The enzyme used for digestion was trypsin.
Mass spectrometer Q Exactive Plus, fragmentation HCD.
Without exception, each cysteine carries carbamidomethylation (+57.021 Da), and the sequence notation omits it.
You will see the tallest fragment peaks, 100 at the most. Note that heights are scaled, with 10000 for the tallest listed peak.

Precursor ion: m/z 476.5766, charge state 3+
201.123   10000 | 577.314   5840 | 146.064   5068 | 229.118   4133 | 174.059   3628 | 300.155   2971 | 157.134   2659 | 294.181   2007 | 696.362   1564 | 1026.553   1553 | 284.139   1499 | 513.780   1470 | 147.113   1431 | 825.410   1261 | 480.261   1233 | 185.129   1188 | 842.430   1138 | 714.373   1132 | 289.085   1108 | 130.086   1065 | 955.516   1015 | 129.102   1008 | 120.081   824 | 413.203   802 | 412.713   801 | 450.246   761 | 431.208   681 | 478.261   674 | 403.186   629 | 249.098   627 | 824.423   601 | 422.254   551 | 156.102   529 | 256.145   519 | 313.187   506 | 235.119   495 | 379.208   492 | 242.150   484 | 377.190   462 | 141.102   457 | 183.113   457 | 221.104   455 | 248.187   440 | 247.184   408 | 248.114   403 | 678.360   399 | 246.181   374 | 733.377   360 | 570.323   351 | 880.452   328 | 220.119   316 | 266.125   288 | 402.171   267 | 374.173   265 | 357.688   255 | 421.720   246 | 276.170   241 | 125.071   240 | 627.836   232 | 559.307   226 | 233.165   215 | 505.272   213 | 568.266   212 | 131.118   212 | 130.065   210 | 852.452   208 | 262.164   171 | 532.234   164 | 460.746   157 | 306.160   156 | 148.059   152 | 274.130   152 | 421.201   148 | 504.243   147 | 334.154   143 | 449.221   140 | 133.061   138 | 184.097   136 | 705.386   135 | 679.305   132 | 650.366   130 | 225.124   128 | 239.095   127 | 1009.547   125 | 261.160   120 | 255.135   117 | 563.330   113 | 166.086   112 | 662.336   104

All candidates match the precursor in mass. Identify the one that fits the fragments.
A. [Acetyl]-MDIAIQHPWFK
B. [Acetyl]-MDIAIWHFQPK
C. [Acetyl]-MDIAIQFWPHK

A: [Acetyl]-MDIAIQHPWFK. b and y ions matched to peaks: 17 for A, 12 for B and 14 for C.

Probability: 0.99
Fragment matches:
147.113	y1
294.181	y2
480.261	y3
577.314	y4
714.373	y5
357.688	y5 2+
842.430	y6
421.720	y6 2+
955.516	y7
478.261	y7 2+
1026.553	y8
513.780	y8 2+
570.323	y9 2+
627.836	y10 2+
174.059	b1
289.085	b2
402.171	b3
129.102	y1-H2O
130.086	y1-NH3
276.170	y2-H2O
559.307	y4-H2O
825.410	y6-NH3
413.203	y6-NH3 2+
146.064	a1
374.173	a3
157.134	internal-IA-CO
185.129	internal-IA
201.123	internal-DI-CO
229.118	internal-DI
235.119	internal-HP
242.150	internal-IQ
256.145	internal-PW-CO
266.125	internal-QH
284.139	internal-PW
300.155	internal-DIA
306.160	internal-WF-CO
313.187	internal-AIQ
334.154	internal-WF
379.208	internal-IQH
421.201	internal-HPW
431.208	internal-PWF
450.246	internal-AIQH
568.266	internal-HPWF
120.081	Imm-F